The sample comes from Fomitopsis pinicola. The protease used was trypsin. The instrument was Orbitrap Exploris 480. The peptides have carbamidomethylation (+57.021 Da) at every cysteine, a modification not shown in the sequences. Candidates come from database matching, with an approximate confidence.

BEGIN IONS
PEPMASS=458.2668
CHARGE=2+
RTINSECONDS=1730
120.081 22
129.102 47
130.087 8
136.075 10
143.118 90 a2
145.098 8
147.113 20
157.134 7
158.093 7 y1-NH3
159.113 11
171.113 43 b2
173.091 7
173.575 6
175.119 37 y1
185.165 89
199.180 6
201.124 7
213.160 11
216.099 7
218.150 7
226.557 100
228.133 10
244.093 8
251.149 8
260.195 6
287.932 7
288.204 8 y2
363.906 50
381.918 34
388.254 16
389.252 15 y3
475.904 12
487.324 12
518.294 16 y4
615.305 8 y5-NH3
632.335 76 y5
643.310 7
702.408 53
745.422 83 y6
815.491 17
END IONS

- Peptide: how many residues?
  8 residues in total.

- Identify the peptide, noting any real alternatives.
  * AVINETLR [confident]

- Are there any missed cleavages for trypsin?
  No site was missed.